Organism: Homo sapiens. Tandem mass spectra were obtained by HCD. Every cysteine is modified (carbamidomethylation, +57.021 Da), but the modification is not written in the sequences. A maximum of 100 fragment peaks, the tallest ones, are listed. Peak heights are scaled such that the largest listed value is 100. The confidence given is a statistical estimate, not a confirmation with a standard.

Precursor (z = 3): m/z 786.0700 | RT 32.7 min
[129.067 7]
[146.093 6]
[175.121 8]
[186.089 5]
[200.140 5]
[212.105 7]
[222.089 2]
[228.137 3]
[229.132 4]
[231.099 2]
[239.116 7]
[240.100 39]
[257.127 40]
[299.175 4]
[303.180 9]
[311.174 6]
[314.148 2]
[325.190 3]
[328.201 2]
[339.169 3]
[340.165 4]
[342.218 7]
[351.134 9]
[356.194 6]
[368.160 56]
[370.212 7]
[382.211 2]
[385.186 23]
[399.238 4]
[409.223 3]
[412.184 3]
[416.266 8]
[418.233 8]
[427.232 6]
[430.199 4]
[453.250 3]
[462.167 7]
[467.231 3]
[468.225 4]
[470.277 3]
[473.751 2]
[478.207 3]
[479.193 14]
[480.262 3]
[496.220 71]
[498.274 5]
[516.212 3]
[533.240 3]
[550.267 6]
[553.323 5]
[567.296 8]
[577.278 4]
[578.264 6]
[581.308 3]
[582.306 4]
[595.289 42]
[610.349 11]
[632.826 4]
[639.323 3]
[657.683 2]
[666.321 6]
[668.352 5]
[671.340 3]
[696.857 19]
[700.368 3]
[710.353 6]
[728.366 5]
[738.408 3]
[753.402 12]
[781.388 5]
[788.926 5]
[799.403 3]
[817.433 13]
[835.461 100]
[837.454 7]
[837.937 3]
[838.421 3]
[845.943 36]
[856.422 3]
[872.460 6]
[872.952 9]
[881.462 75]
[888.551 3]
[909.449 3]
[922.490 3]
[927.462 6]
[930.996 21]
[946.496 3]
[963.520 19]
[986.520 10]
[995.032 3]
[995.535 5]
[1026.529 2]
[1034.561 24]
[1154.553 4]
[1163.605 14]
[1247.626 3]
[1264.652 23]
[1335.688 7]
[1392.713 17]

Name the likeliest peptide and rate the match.
[-17.0265]-QQQQVAGGALGATEAQPQGHLQR
Estimated confidence: very high

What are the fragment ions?
129.067 int(AG), 175.121 y1, 186.089 int(QG), 200.140 int(QV-CO), 212.105 a2, 222.089 b2-H2O, 228.137 int(QV), 229.132 int(QQ-CO), 231.099 int(TE), 240.100 b2, 257.127 int(QQ), 299.175 int(QVA), 303.180 y2, 340.165 a3, 351.134 b3-NH3, 356.194 int(QQV), 368.160 b3, 385.186 int(QQQ), 399.238 y3-NH3, 416.266 y3, 418.233 y7++, 427.232 int(QQVA), 430.199 int(TEAQ), 468.225 a4, 473.751 y8-NH3++, 478.207 b4-H2O, 479.193 b4-NH3, 496.220 b4, 553.323 y4, 567.296 a5, 577.278 b5-H2O, 578.264 b5-NH3, 582.306 y10++, 595.289 b5, 610.349 y5, 632.826 y11++, 666.321 b6, 668.352 y12++, 696.857 y13++, 738.408 y6, 753.402 y14++, 788.926 y15++, 817.433 y16++, 835.461 y7, 845.943 y17++, 872.460 y18-H2O++, 872.952 y18-NH3++, 881.462 y18++, 922.490 y19-NH3++, 930.996 y19++, 946.496 y8-NH3, 963.520 y8, 986.520 y20-NH3++, 995.032 y20++, 995.535 y20++ isotope, 1034.561 y9, 1163.605 y10, 1247.626 y11-NH3, 1264.652 y11, 1335.688 y12, 1392.713 y13